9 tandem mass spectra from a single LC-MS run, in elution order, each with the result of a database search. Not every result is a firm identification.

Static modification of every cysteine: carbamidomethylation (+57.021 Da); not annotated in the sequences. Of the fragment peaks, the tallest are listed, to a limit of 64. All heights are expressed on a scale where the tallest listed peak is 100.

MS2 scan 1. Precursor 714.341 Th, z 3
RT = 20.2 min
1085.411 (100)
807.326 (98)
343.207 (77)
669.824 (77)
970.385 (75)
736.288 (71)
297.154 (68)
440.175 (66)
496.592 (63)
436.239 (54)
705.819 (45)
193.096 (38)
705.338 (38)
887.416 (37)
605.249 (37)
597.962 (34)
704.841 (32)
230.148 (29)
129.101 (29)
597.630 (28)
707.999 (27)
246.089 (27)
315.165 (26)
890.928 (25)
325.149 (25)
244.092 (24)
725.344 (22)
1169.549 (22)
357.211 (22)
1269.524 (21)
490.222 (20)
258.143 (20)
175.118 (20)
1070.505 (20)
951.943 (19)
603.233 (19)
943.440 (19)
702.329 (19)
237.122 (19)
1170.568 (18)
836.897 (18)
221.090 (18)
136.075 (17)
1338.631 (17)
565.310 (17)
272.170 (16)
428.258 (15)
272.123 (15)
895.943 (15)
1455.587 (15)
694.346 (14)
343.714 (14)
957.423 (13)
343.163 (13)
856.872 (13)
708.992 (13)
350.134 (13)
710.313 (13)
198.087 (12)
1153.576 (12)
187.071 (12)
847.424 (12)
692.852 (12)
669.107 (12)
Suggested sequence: GYETSDSRFPEGETRPVGR via the M+1 peak 75%
Assignments: y(1) (175.118) | y(4) (428.258) | y(6)²⁺ (343.207) | y(8)²⁺ (436.239) | y(16)²⁺ (895.943) | y(16)³⁺ (597.630) | b(2) (221.090) | b(3) (350.134) | b(11) (1269.524) | b(13) (1455.587) | b(15)²⁺ (856.872) | y(15)-NH3²⁺ (836.897) | y(16)-NH3²⁺ (887.416) | y(17)-NH3²⁺ (951.943) | b(8)-NH3²⁺ (440.175) | a(2) (193.096) | p-H2O³⁺ (707.999) | p²⁺ (1070.505) | immonium Y (136.075) | y(16)³⁺ M+1 (597.962)

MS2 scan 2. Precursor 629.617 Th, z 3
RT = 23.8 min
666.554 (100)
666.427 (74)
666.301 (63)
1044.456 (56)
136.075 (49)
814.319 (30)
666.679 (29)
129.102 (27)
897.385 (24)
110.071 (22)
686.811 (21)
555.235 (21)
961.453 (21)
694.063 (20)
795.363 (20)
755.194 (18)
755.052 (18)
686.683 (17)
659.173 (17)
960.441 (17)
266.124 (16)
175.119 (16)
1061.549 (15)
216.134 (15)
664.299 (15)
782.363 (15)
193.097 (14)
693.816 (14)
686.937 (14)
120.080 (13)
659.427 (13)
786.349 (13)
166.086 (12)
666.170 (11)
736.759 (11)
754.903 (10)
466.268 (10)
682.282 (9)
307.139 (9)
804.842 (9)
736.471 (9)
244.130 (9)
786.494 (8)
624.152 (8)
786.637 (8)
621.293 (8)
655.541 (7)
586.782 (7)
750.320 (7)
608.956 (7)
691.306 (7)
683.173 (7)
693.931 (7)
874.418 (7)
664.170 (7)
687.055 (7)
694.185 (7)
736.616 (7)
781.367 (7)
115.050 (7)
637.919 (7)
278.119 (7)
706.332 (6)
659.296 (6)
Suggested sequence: HQAM[Oxidation]AGSDIGDDHKEIF 65%
Assignments: y(1) (166.086) | y(8) (960.441) | b(2) (266.124) | b(5) (555.235) | b(5)²⁺ (278.119) | b(8) (814.319) | b(15)²⁺ (804.842) | y(13)-NH3²⁺ (693.816) | b(8)-CH4SO (750.320) | immonium H (110.071) | immonium F (120.080)

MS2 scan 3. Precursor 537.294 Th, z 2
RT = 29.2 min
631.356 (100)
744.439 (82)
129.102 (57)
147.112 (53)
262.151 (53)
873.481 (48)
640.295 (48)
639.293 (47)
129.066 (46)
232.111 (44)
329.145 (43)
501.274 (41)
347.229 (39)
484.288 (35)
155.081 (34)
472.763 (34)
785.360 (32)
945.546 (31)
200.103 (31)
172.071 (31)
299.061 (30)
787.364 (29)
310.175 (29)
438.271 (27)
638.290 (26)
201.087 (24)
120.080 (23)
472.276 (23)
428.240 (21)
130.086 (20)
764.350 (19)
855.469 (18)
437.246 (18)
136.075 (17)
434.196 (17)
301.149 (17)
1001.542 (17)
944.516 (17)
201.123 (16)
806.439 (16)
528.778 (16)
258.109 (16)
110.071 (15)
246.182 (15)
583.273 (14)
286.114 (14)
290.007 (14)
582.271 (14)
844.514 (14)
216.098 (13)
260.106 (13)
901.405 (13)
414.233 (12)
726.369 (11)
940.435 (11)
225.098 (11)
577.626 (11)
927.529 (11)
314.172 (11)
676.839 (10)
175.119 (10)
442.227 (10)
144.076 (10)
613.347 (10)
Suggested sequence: AGAEIFHSLK via the M+1 peak 99%
Assignments: y(1) (147.112) | y(3) (347.229) | y(4) (484.288) | y(5) (631.356) | y(6) (744.439) | y(7) (873.481) | y(7)²⁺ (437.246) | y(8) (944.516) | y(8)²⁺ (472.763) | y(9) (1001.542) | y(9)²⁺ (501.274) | b(2) (129.066) | b(3) (200.103) | b(4) (329.145) | b(5) (442.227) | y(1)-H2O (129.102) | y(1)-NH3 (130.086) | y(5)-H2O (613.347) | y(7)-H2O (855.469) | y(7)-H2O²⁺ (428.240) | a(4) (301.149) | a(5) (414.233) | internal AE (201.087) | internal SL (201.123) | internal HS (225.098) | internal GAE (258.109) | internal AEI (314.172) | immonium H (110.071) | immonium F (120.080)

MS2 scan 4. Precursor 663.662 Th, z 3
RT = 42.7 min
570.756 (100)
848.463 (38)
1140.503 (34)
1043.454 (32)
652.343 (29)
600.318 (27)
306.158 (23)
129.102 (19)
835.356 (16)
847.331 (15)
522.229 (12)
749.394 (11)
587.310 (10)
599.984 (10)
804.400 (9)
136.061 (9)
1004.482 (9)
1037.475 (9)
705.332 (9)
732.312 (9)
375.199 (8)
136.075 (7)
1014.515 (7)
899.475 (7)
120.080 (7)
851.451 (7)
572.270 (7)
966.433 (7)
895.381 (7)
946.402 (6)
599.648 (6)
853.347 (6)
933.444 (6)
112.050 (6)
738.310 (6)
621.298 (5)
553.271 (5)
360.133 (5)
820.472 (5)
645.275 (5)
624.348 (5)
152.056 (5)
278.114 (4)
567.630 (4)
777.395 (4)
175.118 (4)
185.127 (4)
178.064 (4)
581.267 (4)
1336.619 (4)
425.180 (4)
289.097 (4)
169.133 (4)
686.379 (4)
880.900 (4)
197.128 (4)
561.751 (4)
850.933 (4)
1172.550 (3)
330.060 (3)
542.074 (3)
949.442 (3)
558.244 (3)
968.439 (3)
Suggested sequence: VKGGYFPVPPVDSSHDMR via the M+1 peak 99%
Assignments: y(1) (175.118) | y(2) (306.158) | y(4) (558.244) | y(5) (645.275) | y(6) (732.312) | y(7) (847.331) | y(8) (946.402) | y(9) (1043.454) | y(9)²⁺ (522.229) | y(10) (1140.503) | y(10)²⁺ (570.756) | y(12) (1336.619) | y(16)²⁺ (880.900) | b(6) (652.343) | b(7) (749.394) | b(7)²⁺ (375.199) | b(8) (848.463) | y(10)-H2O²⁺ (561.751) | a(6) (624.348) | a(8) (820.472) | internal PV-CO (169.133) | internal PV (197.128) | internal GGY (278.114) | internal GGYF (425.180) | immonium F (120.080) | immonium Y (136.075)

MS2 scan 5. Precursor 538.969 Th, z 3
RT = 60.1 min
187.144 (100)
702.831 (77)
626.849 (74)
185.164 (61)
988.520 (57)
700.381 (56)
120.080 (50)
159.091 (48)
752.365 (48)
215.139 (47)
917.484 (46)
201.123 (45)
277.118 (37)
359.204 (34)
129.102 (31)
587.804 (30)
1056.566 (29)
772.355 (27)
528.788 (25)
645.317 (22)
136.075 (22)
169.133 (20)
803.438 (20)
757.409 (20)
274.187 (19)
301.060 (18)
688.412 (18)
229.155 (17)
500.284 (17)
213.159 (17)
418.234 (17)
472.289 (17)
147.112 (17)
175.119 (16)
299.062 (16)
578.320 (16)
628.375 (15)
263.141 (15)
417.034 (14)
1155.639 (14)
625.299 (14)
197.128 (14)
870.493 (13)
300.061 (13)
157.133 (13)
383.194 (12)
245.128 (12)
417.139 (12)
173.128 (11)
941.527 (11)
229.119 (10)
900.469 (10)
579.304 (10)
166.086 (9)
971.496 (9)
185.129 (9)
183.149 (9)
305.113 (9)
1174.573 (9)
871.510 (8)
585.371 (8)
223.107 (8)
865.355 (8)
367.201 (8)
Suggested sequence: TLFPVGEIEKPEVR via the M+1 peak 99%
Assignments: y(1) (175.119) | y(2) (274.187) | y(4) (500.284) | y(5) (628.375) | y(6) (757.409) | y(7) (870.493) | y(9) (1056.566) | y(9)²⁺ (528.788) | y(10) (1155.639) | y(10)²⁺ (578.320) | y(11)²⁺ (626.849) | y(11)³⁺ (418.234) | y(12)²⁺ (700.381) | b(2) (215.139) | b(2)-H2O (197.128) | a(2) (187.144) | internal PVGE (383.194) | immonium F (120.080)

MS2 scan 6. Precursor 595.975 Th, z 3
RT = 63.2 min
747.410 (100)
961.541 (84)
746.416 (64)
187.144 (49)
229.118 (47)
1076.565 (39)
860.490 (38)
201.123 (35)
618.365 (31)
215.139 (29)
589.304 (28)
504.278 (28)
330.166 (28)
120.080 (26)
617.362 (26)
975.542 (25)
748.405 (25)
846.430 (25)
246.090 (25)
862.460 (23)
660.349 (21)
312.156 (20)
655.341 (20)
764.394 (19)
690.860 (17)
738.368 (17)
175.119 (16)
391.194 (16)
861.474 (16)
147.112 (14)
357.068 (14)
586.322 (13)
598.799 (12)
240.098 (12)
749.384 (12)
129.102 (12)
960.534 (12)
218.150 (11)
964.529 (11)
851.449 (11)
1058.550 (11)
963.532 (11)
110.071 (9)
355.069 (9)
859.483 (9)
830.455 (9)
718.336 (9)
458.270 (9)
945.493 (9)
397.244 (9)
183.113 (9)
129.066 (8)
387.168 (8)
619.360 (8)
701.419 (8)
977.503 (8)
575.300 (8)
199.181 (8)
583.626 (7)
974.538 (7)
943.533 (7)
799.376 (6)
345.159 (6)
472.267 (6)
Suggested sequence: QQFALNDHELQELAK via the M+2 peak 99%
Assignments: y(1) (147.112) | y(2) (218.150) | y(6) (701.419) | y(7) (830.455) | y(11)²⁺ (655.341) | y(12)²⁺ (690.860) | y(13)²⁺ (764.394) | y(1)-H2O (129.102) | y(2)-NH3 (201.123) | b(2)-NH3 (240.098) | b(3)-NH3 (387.168) | b(7)-H2O (799.376) | b(12)-H2O²⁺ (718.336) | p-H2O³⁺ (589.304) | immonium H (110.071) | immonium F (120.080)

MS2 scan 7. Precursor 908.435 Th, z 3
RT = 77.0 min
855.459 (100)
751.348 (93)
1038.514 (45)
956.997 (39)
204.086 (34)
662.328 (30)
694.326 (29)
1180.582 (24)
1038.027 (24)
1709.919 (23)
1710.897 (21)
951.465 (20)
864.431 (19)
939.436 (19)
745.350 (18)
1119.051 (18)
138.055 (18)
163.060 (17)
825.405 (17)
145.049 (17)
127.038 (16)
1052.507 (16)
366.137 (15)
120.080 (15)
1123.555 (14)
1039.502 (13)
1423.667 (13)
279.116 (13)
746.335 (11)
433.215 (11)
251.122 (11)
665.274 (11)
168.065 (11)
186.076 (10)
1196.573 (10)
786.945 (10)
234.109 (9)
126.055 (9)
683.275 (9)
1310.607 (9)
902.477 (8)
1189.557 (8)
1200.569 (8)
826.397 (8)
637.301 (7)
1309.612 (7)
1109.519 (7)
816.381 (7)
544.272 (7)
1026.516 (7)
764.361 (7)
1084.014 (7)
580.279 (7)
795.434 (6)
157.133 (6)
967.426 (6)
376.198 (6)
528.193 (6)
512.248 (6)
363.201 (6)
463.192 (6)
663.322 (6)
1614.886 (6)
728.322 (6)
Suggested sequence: IQ[Deamidated]SGEYAKM[Oxidation]FIQEGALNYPSMTAR via the M+1 peak 40%; alternatively IQSGEYAKM[Oxidation]FIQ[Deamidated]EGALNYPSMTAR via the M+1 peak 25%; alternatively IQSGEYAKM[Oxidation]FIQEGALNYPSMTAR via the M+2 peak 20%
The 1 Da shift has two readings: isotope or deamidation.
Assignments for the leading candidate: y(6) (662.328) | y(7) (825.405) | y(8) (939.436) | y(9) (1052.507) | y(10) (1123.555) | y(11) (1180.582) | y(12) (1309.612) | immonium F (120.080) | y(12) M+1 (1310.607)

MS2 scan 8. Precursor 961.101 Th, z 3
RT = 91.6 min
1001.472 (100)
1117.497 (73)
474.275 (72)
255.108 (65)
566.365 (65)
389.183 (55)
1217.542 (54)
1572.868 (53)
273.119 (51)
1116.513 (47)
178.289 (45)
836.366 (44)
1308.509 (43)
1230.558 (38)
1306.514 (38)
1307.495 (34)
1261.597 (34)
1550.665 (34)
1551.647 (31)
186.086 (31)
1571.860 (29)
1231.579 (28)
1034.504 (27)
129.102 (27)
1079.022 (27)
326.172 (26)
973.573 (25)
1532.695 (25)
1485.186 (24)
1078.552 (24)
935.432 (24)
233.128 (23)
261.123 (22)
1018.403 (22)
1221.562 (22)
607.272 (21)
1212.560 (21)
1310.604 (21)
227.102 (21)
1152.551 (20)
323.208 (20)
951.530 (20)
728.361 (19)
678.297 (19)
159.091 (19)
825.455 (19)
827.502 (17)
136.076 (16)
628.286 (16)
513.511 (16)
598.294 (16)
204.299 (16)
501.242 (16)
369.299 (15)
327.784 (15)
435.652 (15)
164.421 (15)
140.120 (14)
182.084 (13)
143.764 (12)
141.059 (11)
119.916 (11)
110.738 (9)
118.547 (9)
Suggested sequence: EMDKVQDGDVLVSDMTDPDWEPVMK via the M+2 peak 90%
Assignments: y(4) (474.275) | y(8) (1001.472) | y(8)²⁺ (501.242) | y(9) (1116.513) | y(10) (1217.542) | y(13) (1550.665) | b(9) (1018.403) | b(10) (1117.497) | b(11) (1230.558) | y(1)-H2O (129.102) | y(2)-NH3 (261.123) | b(11)-H2O (1212.560) | b(11)-NH3²⁺ (607.272) | internal EPV (326.172) | immonium W (159.091)

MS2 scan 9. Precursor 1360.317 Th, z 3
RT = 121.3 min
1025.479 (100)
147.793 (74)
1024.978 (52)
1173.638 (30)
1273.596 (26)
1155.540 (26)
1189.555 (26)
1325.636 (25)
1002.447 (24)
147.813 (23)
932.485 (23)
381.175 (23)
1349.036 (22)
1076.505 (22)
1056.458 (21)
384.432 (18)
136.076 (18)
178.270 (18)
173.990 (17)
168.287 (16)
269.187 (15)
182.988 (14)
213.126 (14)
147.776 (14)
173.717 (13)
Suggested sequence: GAFTGANTQRQGRFEQANGGTLFLDEIGDM[Oxidation]PFETQTR via the M+2 peak 45%; alternatively GAFTGANTQRQGRFEQANGGTLFLDEIGDMP[Oxidation]FETQTR via the M+2 peak 5%; alternatively GAFTGANTQRQGRFEQAN[Deamidated]GGTLFLDEIGDM[Oxidation]PFETQTR via the M+1 peak 5%
Assignments for the leading candidate: y(8) (1025.479) | b(12) (1189.555) | b(20)²⁺ (1024.978) | y(9)-CH4SO (1076.505) | y(21)-H2O²⁺ (1155.540)

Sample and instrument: Protease: trypsin. Instrument used: LTQ Orbitrap. Fragmentation used: HCD.